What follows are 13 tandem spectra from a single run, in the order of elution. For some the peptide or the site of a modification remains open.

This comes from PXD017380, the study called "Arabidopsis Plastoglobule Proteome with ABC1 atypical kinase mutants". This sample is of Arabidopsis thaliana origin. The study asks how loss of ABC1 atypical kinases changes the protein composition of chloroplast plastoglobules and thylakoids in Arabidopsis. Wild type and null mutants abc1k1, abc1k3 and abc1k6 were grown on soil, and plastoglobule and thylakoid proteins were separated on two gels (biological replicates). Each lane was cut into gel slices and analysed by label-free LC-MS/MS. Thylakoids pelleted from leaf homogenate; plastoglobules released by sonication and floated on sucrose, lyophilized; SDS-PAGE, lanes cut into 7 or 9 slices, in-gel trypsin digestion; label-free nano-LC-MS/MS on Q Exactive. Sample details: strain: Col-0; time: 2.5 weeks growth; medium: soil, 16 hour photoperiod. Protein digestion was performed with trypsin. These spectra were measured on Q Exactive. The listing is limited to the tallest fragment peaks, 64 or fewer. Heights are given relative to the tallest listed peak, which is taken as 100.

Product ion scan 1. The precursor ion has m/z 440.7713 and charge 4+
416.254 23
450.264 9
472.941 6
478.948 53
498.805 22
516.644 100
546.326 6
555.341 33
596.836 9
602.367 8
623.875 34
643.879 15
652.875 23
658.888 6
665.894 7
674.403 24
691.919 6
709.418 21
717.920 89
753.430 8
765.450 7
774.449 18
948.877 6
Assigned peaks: 498.805 [y(9)++], 555.341 [y(10)++ +L], 623.875 [y(11)++ +H], 416.254 [y(11)+++], 674.403 [y(12)++ +T], 717.920 [y(13)++ +S], 478.948 [y(13)+++], 774.449 [y(14)++ +L], 516.644 [y(14)+++], 665.894 [y(12)-NH3++], 765.450 [y(14)-H2O++]
Plausible peptides:
  VILSTHLGRPK[Carbamidomethyl]GVTPK (confidence 30%)

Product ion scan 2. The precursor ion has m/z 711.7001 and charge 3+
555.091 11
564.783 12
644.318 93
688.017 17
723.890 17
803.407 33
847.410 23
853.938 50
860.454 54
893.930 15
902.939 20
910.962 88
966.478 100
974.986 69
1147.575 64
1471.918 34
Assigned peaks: 860.454 [y(8)], 1147.575 [y(10) +TW], 803.407 [y(13)++ +C[Carbamidomethyl]LK[Carbamidomethyl]], 853.938 [y(14)++ +T], 910.962 [y(15)++ +N], 974.986 [y(16)++ +Q], 966.478 [y(16)-NH3++]
Plausible peptides:
  ALQNTC[Carbamidomethyl]LK[Carbamidomethyl]TWGGKEENVK (confidence 40%)

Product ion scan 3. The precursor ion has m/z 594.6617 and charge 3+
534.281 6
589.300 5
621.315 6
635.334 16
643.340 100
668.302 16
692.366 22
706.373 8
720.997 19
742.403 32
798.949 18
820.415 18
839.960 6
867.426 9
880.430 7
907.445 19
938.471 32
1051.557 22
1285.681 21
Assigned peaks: 867.426 [y(7)], 938.471 [y(8) +A], 1051.557 [y(9) +I], 1285.681 [y(11) +PH], 643.340 [y(11)++], 742.403 [y(13)++ +VV], 798.949 [y(14)++ +I]
Plausible peptides:
  NAIVVPHIASASKW[Dioxidation]TR (confidence 35%)

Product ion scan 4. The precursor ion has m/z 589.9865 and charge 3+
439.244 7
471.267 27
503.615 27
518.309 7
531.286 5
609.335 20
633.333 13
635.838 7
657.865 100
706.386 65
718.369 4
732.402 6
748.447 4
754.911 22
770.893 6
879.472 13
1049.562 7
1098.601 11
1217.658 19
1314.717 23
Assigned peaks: 518.309 [y(4)], 633.333 [y(5) +D], 732.402 [y(6) +V], 879.472 [y(7) +F], 1049.562 [y(9) +AV], 1217.658 [y(11) +PA], 609.335 [y(11)++], 1314.717 [y(12) +P], 657.865 [y(12)++], 706.386 [y(13)++ +P], 754.911 [y(14)++ +P], 503.615 [y(14)+++]
Plausible peptides:
  GTTPPPPAAVFVDKNTR (confidence 99%)
Chemical formula: C79H126N22O24 | Intensity explained: 82%

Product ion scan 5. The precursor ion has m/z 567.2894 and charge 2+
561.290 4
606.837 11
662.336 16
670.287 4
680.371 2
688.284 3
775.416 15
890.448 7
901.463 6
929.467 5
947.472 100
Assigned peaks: 561.290 [y(5)], 662.336 [y(6) +T], 775.416 [y(7) +L], 890.448 [y(8) +D], 947.472 [y(9) +G], 929.467 [y(9)-H2O]
Plausible peptides:
  SVGDLTS[Formyl]ADLK (confidence 80%)

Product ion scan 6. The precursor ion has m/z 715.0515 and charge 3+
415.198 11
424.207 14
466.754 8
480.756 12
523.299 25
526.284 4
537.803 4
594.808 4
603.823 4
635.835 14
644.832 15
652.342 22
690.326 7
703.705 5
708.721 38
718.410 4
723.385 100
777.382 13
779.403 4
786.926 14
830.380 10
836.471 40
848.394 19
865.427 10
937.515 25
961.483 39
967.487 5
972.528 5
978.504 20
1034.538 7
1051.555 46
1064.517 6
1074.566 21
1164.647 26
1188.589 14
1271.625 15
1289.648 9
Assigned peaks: 523.299 [y(4)], 652.342 [y(5) +E], 723.385 [y(6) +A], 836.471 [y(7) +I], 937.515 [y(8) +T], 1051.555 [y(9) +N], 526.284 [y(9)++], 1164.647 [y(10) +I], 718.410 [y(13)++ +SAI], 786.926 [y(14)++ +H], 865.427 [b(8)], 978.504 [b(9) +I], 1034.538 [y(9)-NH3], 690.326 [b(6)-NH3], 848.394 [b(8)-NH3], 424.207 [b(8)-H2O++], 961.483 [b(9)-NH3], 480.756 [b(9)-H2O++], 1074.566 [b(10)-NH3], 1188.589 [b(11)-NH3], 594.808 [b(11)-NH3++], 1289.648 [b(12)-NH3], 644.832 [b(12)-H2O++], 708.721 [precursor-H2O+++]
Plausible peptides:
  QAEQIHSAIINTIAEGKYR as its M+1 isotope (confidence 99%)
Chemical formula: C93H152N28O30 | Intensity explained: 84%

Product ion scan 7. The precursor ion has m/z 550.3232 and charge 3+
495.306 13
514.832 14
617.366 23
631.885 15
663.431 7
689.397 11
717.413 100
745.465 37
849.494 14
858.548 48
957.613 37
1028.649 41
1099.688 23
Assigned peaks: 617.366 [y(6)], 745.465 [y(7) +K], 858.548 [y(8) +L], 957.613 [y(9) +V], 1028.649 [y(10) +A], 514.832 [y(10)++], 1099.688 [y(11) +A], 631.885 [y(12)++ +Y], 717.413 [y(14)++ +GN]
Plausible peptides:
  TIGNYAAVLKAQSIAK as its M+1 isotope (confidence 99%)
Chemical formula: C74H126N20O22 | Intensity explained: 88%

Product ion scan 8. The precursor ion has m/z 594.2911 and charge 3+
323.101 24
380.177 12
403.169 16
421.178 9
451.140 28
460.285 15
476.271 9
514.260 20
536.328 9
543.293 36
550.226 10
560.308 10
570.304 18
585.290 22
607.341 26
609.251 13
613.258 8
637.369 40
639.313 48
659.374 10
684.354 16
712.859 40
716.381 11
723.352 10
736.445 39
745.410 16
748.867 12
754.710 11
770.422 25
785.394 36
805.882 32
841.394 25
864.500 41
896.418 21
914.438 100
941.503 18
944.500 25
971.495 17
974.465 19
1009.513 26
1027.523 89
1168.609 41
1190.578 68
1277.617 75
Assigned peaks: 570.304 [y(5)], 684.354 [y(6) +N], 785.394 [y(7) +T], 914.438 [y(8) +E], 1027.523 [y(9) +L], 514.260 [y(9)++], 1190.578 [y(10) +Y], 1277.617 [y(11) +S], 639.313 [y(11)++], 805.882 [y(14)++ +DAF], 841.394 [y(15)++ +A], 896.418 [y(8)-H2O], 1009.513 [y(9)-H2O]
Plausible peptides:
  VADAFSYLETNH[Carbamidomethyl]ATGK (confidence 65%)
  VADAFSYLETNHATGK[Carbamidomethyl] (confidence 5%)

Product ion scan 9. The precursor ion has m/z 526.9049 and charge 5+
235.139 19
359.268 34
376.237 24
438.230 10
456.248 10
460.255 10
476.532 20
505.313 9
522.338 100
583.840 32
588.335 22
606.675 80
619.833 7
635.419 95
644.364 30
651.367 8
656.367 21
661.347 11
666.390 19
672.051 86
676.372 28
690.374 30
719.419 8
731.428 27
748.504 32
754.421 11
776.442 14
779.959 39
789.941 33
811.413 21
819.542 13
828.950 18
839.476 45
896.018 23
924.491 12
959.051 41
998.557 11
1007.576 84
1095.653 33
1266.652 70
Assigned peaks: 359.268 [y(3) +VLK], 522.338 [y(4) +Y], 635.419 [y(5) +I], 748.504 [y(6) +I], 819.542 [y(7) +A], 1095.653 [y(9) +FE], 731.428 [y(12)++ +HTK], 779.959 [y(13)++ +P], 959.051 [y(17)++], 1007.576 [y(18)++ +P], 672.051 [y(18)+++], 505.313 [y(4)-NH3], 456.248 [internal PGSIT]
Plausible peptides:
  GM[Oxidation]VLAKPGSITPHTKFEAIIYVLK as its M+1 isotope (confidence 65%)
  GMVLAKP[Oxidation]GSITPHTKFEAIIYVLK as its M+1 isotope (confidence 20%)

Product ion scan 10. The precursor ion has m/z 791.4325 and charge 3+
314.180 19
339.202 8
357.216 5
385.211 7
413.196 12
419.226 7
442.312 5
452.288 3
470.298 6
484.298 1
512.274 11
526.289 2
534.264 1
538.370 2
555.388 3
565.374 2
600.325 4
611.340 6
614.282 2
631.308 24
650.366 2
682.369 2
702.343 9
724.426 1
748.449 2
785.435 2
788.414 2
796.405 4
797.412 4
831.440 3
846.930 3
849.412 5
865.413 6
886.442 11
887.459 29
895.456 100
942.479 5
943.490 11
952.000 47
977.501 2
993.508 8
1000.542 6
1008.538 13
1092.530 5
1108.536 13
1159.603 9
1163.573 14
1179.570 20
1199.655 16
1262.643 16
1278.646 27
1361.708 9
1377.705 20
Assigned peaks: 419.226 [y(4)], 631.308 [y(6) +PD], 702.343 [y(7) +A], 849.412 [y(8) +F], 977.501 [y(9) +K], 1092.530 [y(10) +D], 1163.573 [y(11) +A], 1262.643 [y(12) +V], 1361.708 [y(13) +V], 788.414 [y(15)++ +DV], 895.456 [y(17)++ +P[Oxidation]T], 952.000 [y(18)++ +L], 1008.538 [y(19)++ +L], 357.216 [b(4)], 470.298 [b(5) +L], 614.282 [y(6)-NH3], 886.442 [y(17)-H2O++], 943.490 [y(18)-NH3++], 339.202 [b(4)-H2O], 452.288 [b(5)-H2O], 565.374 [b(6)-H2O], 785.435 [precursor-H2O+++], 385.211 [internal VVAD]
Plausible peptides:
  GVSLLLP[Oxidation]TDVVVADKFAPDANSK (confidence 25%)

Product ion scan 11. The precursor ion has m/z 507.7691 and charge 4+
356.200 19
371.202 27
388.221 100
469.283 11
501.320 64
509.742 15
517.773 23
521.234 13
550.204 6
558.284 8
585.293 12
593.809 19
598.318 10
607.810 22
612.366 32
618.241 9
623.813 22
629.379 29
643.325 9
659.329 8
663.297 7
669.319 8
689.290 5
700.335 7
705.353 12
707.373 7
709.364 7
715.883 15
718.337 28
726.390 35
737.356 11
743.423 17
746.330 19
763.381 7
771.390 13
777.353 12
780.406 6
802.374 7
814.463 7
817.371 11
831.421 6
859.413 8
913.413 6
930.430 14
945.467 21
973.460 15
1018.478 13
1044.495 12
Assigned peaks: 501.320 [y(4)], 629.379 [y(5) +Q], 743.423 [y(6) +N], 814.463 [y(7) +A], 623.813 [y(11)++], 659.329 [y(12)++ +A], 715.883 [y(13)++ +L], 780.406 [y(14)++ +E], 356.200 [b(4)], 469.283 [b(5) +I], 598.318 [b(6) +E], 1018.478 [b(10)], 371.202 [y(3)-NH3], 726.390 [y(6)-NH3], 707.373 [y(13)-NH3++], 771.390 [y(14)-H2O++]
Plausible peptides:
  AGINIELAPDPVANQLNVR + an aluminium ion in place of three protons (+23.958 Da) (site open) (confidence 90%)

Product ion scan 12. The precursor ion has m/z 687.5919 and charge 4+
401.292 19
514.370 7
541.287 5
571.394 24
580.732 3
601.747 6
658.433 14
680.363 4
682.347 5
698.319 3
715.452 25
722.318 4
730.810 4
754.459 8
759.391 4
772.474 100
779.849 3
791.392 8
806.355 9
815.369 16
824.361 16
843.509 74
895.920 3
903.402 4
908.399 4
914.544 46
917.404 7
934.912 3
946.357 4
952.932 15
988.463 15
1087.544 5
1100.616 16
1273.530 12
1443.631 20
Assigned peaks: 401.292 [y(3) +LLR], 514.370 [y(4) +I], 571.394 [y(5) +G], 658.433 [y(6) +S], 715.452 [y(7) +G], 772.474 [y(8) +G], 843.509 [y(9) +A], 914.544 [y(10) +A], 1100.616 [y(11) +W], 759.391 [b(8)], 824.361 [b(15)++], 917.404 [b(16)++ +W], 952.932 [b(17)++ +A], 754.459 [y(8)-H2O], 779.849 [b(14)-H2O++], 815.369 [b(15)-H2O++], 908.399 [b(16)-H2O++]
Plausible peptides:
  GFGILDVGYRSEEEAWAAGGSGILLR with an aluminium ion in place of three protons (+23.958 Da) (unlocalised) (confidence 40%)

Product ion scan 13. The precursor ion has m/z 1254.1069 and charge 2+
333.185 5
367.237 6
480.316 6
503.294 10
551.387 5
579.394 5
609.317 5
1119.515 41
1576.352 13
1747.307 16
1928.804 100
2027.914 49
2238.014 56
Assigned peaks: 333.185 [y(3) +ASR], 503.294 [y(5) +GL], 1928.804 [y(17)], 2027.914 [y(18) +V], 2238.014 [y(20) +PL], 1119.515 [y(20)++], 367.237 [b(4)], 480.316 [b(5) +L], 579.394 [b(6) +V]
Plausible peptides:
  GLVPLVGSYDES[Formyl]WC[Carbamidomethyl]QGLDGLASR (confidence 20%)
  GLVPLVGS[Formyl]YDESWC[Carbamidomethyl]QGLDGLASR (confidence 15%)